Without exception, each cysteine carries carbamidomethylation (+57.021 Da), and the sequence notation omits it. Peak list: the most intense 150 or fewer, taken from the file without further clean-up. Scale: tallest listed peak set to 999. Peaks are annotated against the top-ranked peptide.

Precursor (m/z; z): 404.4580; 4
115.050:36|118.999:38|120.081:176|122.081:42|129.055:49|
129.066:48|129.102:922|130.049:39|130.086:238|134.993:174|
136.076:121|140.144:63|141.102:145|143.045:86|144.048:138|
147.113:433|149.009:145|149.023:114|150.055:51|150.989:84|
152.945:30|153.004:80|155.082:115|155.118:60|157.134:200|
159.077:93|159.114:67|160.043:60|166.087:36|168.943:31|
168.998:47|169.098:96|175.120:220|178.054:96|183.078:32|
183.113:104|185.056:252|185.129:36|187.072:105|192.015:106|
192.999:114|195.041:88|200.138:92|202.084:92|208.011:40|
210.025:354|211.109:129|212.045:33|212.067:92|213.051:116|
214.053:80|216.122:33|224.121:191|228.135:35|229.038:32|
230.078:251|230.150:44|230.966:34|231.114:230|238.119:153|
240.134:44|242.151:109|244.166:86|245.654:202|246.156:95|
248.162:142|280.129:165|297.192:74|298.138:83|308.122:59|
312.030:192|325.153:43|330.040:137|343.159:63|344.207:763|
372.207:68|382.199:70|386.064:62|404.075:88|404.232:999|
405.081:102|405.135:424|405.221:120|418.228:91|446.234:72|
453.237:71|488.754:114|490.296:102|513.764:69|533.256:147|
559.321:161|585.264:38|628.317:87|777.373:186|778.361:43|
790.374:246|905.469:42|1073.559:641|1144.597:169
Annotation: 147.113 [y1], 248.162 [y2], 490.296 [y4], 245.654 [y4++], 777.373 [y7], 905.469 [y8], 453.237 [y8++], 488.754 [y9++], 1073.559 [y10], 1144.597 [y11], 382.199 [y11+++], 230.078 [b2], 343.159 [b3], 129.102 [y1-H2O], 130.086 [y1-NH3], 230.150 [y2-H2O], 628.317 [y12-NH3++], 212.067 [b2-H2O], 213.051 [b2-NH3], 325.153 [b3-H2O], 202.084 [a2], 240.134 [internal APA], 297.192 [internal PAK], 246.156 [y4++ isotope]
Possible peptides:
  DNLQAPAKGDDNKTK [firm]
Modified residues: none; Precursor error: +1.2 ppm; Intensity explained: 32%; Bond coverage: 10 of 14; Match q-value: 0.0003; Stretches of unproven order: D1-N2, G9-D11, N12-K13

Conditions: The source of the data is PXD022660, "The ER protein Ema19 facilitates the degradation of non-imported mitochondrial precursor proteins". Species listed for the study: Chlamydomonas reinhardtii and Saccharomyces cerevisiae. Protein digestion was performed with trypsin. Source instrument: Q Exactive HF. The peak lists were processed by MaxQuant, which moves fragments of known charge to their 1+ m/z.